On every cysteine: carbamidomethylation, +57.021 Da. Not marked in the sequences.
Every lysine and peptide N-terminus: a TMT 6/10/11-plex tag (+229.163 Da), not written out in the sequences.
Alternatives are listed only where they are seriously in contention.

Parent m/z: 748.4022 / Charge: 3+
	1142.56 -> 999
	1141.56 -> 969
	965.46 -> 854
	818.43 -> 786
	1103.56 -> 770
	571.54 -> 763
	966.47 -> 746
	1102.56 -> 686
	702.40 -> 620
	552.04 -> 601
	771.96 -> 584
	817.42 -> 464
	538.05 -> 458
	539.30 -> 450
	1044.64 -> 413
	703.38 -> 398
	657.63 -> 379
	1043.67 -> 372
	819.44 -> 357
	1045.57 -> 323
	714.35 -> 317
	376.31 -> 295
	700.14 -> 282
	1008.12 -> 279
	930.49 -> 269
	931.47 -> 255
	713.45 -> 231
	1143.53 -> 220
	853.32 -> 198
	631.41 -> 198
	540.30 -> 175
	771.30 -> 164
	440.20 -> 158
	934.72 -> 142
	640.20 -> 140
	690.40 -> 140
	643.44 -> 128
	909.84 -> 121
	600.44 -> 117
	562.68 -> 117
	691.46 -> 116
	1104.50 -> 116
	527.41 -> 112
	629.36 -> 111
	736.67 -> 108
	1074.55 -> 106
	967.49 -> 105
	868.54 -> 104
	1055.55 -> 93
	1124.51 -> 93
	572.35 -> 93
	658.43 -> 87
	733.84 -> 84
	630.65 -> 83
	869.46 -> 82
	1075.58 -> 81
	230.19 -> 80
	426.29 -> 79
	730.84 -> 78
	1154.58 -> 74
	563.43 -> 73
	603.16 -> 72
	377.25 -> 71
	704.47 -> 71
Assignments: y1 (376.31), y1 isotope (377.25), b2 (426.29), b3 (527.41), y2 (539.30), y2 isotope (540.30), b7^2+ (552.04), y7^2+ (571.54), b8^2+ (600.44), b9^2+ (657.63), b4 (690.40), y3 (702.40), y9^2+ (713.45), b10^2+ (714.35), b11^2+ (771.30), y4 (817.42), b5 (818.43), b5 isotope (819.44), b12^2+ (853.32), y12^2+ (909.84), y5 (930.49), b13^2+ (934.72), b6 (965.46), y6 (1044.64), y6 isotope (1045.57), b7 (1102.56), y7-17 (1124.51), y7 (1141.56)
Assignment: PVTYQFHPNLDYYK, 99%
Modified residues: only the fixed ones
Formula: C102[13C]8H157N21[15N]2O27
Error: +0.9 ppm
Share of listed intensity explained: 56%
Backbone bonds with an ion: 12 of 13
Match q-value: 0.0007
Protein: TBC1 domain family member 5 (TBC1D5, Q92609)
Protein positions: 420-433
Species: Homo sapiens
Residues the ladder does not order: P1-V2

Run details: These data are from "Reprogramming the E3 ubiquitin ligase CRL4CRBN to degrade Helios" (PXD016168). This sample is of Homo sapiens origin. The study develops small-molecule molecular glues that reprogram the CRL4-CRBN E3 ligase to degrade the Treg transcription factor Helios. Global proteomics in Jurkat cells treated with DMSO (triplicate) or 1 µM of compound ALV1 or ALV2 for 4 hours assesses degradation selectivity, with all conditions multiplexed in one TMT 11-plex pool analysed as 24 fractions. Experimental condition: run type: fraction series; strain: Jurkat; material: cells; health: T-cell acute lymphoblastic leukemia cell line; time: 4 hours; tmt channels: vehicle (DMSO) x3, ALV1 1 µM, ALV2 1 µM; fraction: 6. The digestion used trypsin. MS/MS on Orbitrap Fusion Lumos, fragmentation by CID. Fragment tolerance: 0.5 m/z.